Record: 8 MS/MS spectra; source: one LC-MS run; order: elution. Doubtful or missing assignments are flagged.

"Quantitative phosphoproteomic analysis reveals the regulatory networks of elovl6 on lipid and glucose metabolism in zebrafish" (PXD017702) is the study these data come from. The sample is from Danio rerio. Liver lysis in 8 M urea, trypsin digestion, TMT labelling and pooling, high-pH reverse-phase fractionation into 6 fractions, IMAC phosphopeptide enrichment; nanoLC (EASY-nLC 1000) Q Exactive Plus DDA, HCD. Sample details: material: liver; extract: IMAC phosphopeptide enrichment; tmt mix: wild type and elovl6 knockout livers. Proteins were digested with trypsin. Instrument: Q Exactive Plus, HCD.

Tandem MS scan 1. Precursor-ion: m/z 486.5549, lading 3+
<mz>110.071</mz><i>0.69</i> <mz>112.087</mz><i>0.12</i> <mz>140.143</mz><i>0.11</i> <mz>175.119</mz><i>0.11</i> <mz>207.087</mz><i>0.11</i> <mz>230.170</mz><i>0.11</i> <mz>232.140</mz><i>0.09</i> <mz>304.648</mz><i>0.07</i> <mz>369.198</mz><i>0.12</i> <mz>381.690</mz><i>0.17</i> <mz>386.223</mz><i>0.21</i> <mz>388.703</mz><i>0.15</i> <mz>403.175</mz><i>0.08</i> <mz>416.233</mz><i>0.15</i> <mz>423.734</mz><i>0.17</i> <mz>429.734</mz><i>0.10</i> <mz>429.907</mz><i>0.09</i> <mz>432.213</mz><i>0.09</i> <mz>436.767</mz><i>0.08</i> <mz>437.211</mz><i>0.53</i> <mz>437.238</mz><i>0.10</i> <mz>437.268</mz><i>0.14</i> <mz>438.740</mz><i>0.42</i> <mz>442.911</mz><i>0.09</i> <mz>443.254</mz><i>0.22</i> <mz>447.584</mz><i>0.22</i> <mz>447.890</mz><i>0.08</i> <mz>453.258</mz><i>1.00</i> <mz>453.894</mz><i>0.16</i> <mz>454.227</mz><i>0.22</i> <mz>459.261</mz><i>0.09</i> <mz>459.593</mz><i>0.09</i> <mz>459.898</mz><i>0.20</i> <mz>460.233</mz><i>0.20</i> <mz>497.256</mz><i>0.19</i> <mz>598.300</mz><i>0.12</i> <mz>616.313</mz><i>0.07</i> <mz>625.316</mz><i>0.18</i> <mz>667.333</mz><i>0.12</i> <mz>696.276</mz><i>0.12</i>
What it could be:
1. (+229.16)-SS(+79.97)PDHQQHGR [55%]
2. (+229.16)-S(+79.97)SPDHQQHGR [40%]
The doubt is over which residue is modified.
Taxon: Danio rerio
Annotated peaks (top candidate):
110.071,Imm-H
112.087,Imm-R-NH3
175.119,y1
230.170,whole tag
232.140,y2
304.648,y5-NH3^2
369.198,y3
381.690,y6^2
386.223,b2-H3PO4
432.213,b6-H3PO4^2
453.894,parent-H3PO4^3
454.227,parent-H3PO4^3+i
497.256,y4
598.300,b4-H3PO4
625.316,y5
696.276,b4

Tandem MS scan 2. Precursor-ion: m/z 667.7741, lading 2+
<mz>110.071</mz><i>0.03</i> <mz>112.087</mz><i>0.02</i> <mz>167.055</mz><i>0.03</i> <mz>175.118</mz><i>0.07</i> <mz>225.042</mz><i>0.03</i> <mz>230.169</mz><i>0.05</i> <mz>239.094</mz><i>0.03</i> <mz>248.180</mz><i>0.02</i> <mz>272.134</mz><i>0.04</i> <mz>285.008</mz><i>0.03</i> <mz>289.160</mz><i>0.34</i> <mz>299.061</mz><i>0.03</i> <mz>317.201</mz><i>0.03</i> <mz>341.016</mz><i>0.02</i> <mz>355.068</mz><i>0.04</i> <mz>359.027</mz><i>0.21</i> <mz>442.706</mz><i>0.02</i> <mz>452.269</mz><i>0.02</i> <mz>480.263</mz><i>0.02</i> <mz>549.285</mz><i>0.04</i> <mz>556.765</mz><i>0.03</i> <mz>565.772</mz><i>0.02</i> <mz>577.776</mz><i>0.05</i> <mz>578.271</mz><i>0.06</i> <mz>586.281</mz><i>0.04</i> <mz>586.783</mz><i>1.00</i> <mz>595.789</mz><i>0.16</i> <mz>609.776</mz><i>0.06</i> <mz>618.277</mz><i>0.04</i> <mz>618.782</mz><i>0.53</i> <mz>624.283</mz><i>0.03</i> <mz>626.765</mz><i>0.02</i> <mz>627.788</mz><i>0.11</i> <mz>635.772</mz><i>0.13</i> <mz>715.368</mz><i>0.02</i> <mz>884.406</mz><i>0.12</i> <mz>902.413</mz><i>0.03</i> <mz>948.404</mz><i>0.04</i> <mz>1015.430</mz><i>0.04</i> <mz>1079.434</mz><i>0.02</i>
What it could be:
1. (+229.16)-SYS(+79.97)M(+15.99)HDNR [98%]
Chemical formula: C48[13C]4H81N15[15N]O21PS | Calculated mass: 1333.5325 Da | Matched intensity: 38% | Taxon: Danio rerio
Annotated peaks:
110.071,Imm-H
112.087,Imm-R-NH3
175.118,y1
230.169,whole tag
272.134,y2-NH3
289.160,y2
317.201,b1
452.269,a2
480.263,b2
549.285,b3-H3PO4
618.782,parent-H3PO4^2
624.283,y5-CH4SO
635.772,parent-CH4SO^2
948.404,b6-H3PO4

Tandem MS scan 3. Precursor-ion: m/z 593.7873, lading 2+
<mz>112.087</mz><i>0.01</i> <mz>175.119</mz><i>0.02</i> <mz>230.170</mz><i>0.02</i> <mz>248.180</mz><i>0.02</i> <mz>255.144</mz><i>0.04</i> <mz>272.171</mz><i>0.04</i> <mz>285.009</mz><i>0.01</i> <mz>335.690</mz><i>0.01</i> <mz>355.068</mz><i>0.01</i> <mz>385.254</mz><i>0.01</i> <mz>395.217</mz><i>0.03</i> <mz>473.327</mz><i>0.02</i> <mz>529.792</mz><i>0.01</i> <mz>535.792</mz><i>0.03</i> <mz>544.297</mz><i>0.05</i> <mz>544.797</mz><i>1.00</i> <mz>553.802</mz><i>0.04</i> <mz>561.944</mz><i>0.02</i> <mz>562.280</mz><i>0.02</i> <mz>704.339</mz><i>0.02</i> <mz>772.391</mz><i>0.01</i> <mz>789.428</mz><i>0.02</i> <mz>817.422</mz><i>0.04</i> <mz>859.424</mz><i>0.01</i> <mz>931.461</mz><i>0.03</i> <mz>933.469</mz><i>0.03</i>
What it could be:
1. (+229.16)-SS(+79.97)SSGSIPR [25%]
2. (+229.16)-SSSSGS(+79.97)IPR [20%]
3. (+229.16)-SSS(+79.97)SGSIPR [20%]
4. (+229.16)-SSSS(+79.97)GSIPR [20%]
The doubt is over which residue is modified.
Annotated peaks (top candidate):
112.087,Imm-R-NH3
175.119,y1
230.170,whole tag
255.144,y2-NH3
272.171,y2
385.254,y3
544.797,parent-H3PO4^2
704.339,b6-H3PO4
772.391,y8-H3PO4
817.422,b7-H3PO4

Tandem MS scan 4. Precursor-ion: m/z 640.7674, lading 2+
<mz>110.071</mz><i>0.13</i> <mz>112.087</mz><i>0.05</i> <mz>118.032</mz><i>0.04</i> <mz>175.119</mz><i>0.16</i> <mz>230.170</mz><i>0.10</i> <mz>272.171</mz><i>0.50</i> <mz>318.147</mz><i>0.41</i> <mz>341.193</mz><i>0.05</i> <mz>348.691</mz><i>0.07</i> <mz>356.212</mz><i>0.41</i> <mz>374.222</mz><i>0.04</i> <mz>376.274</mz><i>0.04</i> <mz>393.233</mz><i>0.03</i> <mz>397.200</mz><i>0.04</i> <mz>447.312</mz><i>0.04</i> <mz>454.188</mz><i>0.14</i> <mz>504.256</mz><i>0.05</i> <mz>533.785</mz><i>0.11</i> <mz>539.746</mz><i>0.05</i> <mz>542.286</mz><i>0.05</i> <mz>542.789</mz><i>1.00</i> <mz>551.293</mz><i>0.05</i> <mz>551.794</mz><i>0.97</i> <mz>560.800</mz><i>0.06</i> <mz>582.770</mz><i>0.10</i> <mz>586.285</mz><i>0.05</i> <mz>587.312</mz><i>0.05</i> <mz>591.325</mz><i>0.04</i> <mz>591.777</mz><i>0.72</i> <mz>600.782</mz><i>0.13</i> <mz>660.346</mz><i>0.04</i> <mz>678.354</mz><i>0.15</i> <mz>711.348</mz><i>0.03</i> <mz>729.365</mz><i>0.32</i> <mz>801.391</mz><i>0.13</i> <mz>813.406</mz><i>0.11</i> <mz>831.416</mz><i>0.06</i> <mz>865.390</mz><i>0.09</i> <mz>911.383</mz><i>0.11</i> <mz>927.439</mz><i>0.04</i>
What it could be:
1. (+229.16)-GS(+79.97)PQYS(+79.97)PR [99%]
Chemical formula: C46[13C]4H80N13[15N]O21P2 | Calculated mass: 1279.5202 Da | Matched intensity: 39% | Taxon: Danio rerio
Annotated peaks:
112.087,Imm-R-NH3
175.119,y1
230.170,whole tag
272.171,y2
341.193,y3-H3PO4
356.212,b2-H3PO4
454.188,b2
504.256,y4-H3PO4
591.777,parent-H3PO4^2
729.365,y6-H3PO4
911.383,b6-H3PO4

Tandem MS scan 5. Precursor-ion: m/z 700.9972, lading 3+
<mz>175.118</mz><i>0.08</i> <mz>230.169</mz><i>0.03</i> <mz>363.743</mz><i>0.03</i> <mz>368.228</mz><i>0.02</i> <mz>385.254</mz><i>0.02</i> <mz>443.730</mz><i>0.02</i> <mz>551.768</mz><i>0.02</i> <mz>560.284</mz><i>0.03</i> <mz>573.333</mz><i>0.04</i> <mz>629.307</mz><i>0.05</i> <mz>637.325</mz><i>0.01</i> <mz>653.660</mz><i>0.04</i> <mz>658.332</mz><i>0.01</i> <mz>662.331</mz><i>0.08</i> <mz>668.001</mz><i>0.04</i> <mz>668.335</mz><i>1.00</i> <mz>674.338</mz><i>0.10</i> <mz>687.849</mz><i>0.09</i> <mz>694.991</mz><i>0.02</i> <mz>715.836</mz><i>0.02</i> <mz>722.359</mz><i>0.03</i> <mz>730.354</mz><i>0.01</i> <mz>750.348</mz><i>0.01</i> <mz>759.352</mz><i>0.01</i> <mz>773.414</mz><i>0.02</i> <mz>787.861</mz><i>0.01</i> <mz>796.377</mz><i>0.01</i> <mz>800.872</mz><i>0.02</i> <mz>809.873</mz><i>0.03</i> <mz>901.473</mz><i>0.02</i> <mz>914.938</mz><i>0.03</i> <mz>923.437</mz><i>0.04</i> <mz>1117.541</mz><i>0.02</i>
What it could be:
1. (+229.16)-SQDS(+79.97)TRSEQAESTPLR [95%]
Chemical formula: C78[13C]4H139N25[15N]O36P | Calculated mass: 2099.9687 Da | Matched intensity: 81% | Taxon: Danio rerio
Annotated peaks:
175.118,y1
230.169,whole tag
368.228,y3-NH3
385.254,y3
443.730,b6-H3PO4^2
551.768,b8-H3PO4^2
560.284,b3
573.333,y5
629.307,b4-H3PO4
637.325,y11^2
668.335,parent-H3PO4^3
687.849,y12^2
694.991,parent-H2O^3
715.836,b11-H3PO4^2
722.359,y13-H3PO4^2
730.354,b5-H3PO4
759.352,b12-H3PO4^2
773.414,y7
809.873,b13-H3PO4^2
901.473,y8
914.938,b15-H3PO4^2
1117.541,y10

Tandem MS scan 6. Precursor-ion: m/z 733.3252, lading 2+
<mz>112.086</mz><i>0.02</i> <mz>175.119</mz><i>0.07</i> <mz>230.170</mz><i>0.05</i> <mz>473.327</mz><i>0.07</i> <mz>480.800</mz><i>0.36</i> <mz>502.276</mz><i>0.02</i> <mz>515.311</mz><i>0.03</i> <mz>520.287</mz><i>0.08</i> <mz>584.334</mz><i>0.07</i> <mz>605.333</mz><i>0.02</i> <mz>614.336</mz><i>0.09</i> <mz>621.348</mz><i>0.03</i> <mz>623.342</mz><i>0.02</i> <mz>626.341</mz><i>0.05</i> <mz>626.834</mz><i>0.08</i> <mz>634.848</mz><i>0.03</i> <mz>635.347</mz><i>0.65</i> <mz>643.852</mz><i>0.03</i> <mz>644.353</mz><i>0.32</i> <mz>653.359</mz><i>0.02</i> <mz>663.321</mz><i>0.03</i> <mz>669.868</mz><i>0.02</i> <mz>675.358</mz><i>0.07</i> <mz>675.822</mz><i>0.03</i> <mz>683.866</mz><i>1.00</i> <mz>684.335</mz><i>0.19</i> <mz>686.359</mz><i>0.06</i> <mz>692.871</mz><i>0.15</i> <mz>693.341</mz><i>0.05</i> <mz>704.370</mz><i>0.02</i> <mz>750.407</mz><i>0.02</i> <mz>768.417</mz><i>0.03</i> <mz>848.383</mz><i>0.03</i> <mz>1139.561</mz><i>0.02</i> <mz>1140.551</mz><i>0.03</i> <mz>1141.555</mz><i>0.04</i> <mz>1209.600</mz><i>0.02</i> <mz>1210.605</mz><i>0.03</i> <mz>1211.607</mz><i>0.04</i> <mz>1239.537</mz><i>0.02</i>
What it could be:
1. (+229.16)-ERS(+79.97)PS(+79.97)PTFR [85%]
Chemical formula: C54[13C]4H95N16[15N]O23P2 | Calculated mass: 1464.6367 Da | Matched intensity: 15% | Taxon: Danio rerio
Annotated peaks:
112.086,Imm-R-NH3
175.119,y1
230.170,whole tag
502.276,y4-H2O
515.311,b2
520.287,y4
584.334,b3-H3PO4
684.335,parent-H3PO4^2
686.359,y6-H3PO4
848.383,b5-H3PO4

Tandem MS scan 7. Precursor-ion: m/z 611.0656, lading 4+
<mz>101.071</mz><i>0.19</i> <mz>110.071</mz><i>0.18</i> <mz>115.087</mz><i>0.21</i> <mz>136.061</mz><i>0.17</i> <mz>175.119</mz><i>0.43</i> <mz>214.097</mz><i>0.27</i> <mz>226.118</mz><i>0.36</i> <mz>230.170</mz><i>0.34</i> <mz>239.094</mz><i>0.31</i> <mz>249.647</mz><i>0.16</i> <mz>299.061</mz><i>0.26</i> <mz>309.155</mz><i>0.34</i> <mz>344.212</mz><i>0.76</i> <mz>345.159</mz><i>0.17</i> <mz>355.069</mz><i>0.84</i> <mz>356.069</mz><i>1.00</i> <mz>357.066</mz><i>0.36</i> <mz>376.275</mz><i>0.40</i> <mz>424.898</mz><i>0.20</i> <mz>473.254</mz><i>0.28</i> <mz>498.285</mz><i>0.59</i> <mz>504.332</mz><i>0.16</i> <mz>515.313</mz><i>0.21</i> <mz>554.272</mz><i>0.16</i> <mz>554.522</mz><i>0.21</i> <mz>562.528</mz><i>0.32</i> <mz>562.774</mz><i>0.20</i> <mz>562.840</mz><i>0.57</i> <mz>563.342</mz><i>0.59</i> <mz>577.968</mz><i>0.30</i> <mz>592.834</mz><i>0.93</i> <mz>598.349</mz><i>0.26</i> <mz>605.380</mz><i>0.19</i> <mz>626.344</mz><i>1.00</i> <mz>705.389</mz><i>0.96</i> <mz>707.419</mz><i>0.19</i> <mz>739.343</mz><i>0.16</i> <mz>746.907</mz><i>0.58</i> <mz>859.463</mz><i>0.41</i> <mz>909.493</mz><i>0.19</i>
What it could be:
1. (+229.16)-NPGQPQT(+79.97)PQPHSRPPPAIGR [90%]
Chemical formula: C100[13C]4H167N33[15N]O32P | Calculated mass: 2440.2328 Da | Matched intensity: 44% | Taxon: Danio rerio
Annotated peaks:
101.071,Imm-Q
110.071,Imm-H
175.119,y1
230.170,whole tag
344.212,b1
498.285,b3
592.834,y11^2
598.349,a4
626.344,b4
705.389,y13^2
707.419,y7
746.907,y14-H3PO4^2
859.463,y16-H3PO4^2

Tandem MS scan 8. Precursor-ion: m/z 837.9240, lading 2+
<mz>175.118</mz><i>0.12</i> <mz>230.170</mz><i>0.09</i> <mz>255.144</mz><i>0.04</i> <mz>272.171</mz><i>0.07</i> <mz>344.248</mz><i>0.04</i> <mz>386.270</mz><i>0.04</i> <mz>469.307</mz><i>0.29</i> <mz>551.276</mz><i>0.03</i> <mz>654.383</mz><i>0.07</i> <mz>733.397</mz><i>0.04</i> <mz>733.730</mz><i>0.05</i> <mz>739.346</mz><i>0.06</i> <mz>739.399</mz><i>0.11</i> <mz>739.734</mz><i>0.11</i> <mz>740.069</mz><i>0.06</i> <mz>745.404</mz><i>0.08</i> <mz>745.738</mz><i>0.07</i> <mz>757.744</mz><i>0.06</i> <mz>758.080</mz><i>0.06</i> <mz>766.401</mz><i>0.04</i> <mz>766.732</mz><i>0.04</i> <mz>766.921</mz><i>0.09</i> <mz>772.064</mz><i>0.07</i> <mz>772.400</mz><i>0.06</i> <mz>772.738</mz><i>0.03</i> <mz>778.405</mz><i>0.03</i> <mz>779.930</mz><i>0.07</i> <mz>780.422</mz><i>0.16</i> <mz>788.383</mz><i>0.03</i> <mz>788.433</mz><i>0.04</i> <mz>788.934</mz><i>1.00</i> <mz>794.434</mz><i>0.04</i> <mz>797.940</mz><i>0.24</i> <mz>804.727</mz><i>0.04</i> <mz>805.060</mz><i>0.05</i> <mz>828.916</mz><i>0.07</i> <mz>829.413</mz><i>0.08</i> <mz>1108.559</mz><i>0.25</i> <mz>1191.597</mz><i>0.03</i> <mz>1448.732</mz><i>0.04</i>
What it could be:
1. (+229.16)-RT(+79.97)PTYSSTSIPR [90%]
Chemical formula: C66[13C]4H117N19[15N]O25P | Calculated mass: 1673.8341 Da | Matched intensity: 52% | Taxon: Danio rerio
Annotated peaks:
175.118,y1
230.170,whole tag
255.144,y2-NH3
272.171,y2
386.270,b1
469.307,b2-H3PO4
788.934,parent-H3PO4^2
828.916,parent-H2O^2
829.413,parent-NH3^2
1108.559,y10
1191.597,y11-H3PO4